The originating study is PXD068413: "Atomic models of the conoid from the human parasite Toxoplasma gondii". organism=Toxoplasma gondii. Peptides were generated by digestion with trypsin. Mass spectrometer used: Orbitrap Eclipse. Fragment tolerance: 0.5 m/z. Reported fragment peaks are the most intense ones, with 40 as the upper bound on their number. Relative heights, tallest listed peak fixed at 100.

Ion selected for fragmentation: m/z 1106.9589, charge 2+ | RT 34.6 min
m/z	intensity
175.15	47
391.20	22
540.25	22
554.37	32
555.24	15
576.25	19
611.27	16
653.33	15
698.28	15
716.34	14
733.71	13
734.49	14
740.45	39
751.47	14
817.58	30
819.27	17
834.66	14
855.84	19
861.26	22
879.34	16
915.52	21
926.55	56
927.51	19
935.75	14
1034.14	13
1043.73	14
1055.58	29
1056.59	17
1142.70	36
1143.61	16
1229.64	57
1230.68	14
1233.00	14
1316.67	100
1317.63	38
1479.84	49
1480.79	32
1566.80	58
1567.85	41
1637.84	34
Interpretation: GGSTGTDASYSSSEGESVYTDR
Confidence: 0.99
Modifications: none; Calculated monoisotopic mass: 2211.9040 Da; Precursor error: -0.3 ppm; Explained intensity: 75%; Protein match: Uncharacterized protein (TGME49_209890, A0A125YZQ5); Protein's organism: Toxoplasma gondii; Observed mass: 2211.903 Da; Order not shown by the fragments: G1-D7, G15-E16, T20-D21
Peak assignments: 175.15 is y1+; 391.20 is y3+; 554.37 is y4+; 555.24 is y4+ isotope; 576.25 is b7+; 653.33 is y5+; 716.34 is b9-H2O+; 734.49 is b9+; 740.45 is y6+; 879.34 is b10-H2O+; 926.55 is y8+; 1055.58 is y9+; 1056.59 is y9+ isotope; 1142.70 is y10+; 1143.61 is y10+ isotope; 1229.64 is y11+; 1230.68 is y11+ isotope; 1316.67 is y12+; 1317.63 is y12+ isotope; 1479.84 is y13+; 1480.79 is y13+ isotope; 1566.80 is y14+; 1567.85 is y14+ isotope; 1637.84 is y15+